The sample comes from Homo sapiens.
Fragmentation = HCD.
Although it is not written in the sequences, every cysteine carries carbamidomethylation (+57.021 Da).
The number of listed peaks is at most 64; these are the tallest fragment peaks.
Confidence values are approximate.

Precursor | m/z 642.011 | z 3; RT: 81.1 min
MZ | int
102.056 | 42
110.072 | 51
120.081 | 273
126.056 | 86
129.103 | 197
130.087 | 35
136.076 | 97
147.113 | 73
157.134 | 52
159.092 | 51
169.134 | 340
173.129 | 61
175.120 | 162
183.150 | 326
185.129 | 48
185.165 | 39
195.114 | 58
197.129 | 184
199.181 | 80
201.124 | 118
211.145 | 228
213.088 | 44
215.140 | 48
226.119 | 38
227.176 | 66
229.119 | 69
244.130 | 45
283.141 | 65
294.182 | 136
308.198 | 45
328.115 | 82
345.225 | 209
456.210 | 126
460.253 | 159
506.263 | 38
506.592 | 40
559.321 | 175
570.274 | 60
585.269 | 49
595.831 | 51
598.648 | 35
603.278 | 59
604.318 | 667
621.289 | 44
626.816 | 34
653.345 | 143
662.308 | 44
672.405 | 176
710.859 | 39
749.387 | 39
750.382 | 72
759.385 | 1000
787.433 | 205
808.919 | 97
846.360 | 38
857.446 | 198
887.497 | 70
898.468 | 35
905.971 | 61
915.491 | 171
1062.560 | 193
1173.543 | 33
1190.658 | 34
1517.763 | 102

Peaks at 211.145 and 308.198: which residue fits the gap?
Between the peaks lies a gap of 97.053, matching proline (P), for which the residue mass is 97.053.

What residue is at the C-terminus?
Arginine (R)

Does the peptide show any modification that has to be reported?
No, there is none to report.

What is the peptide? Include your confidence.
IPPVPDDKFQDLVDAVR (confident)

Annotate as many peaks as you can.
y1 (175.12); y3 (345.23); y4 (460.25); y5 (559.32); y6 (672.41); y7 (787.43); y8 (915.49); y9 (1062.56); y10 (1190.66); y10 2+ (595.83); y11 2+ (653.35); y12 2+ (710.86); y13 (1517.76); y13 2+ (759.39); y14 2+ (808.92); y15 2+ (857.45); y16 2+ (905.97); y16 3+ (604.32); b2 (211.15); b3 (308.20); b11 2+ (626.82); y8-NH3 (898.47); y13-H2O 2+ (750.38); a2 (183.15); int PV-CO (169.13); int PP (195.11); int PV (197.13); int DL-CO (201.12); int PD (213.09); int DL (229.12); int DK (244.13); int PPV (294.18); int PDD (328.12); int PDDK (456.21); int PPVPD (506.26); int PDDKF (603.28); int PPVPDD (621.29); immonium F (120.08)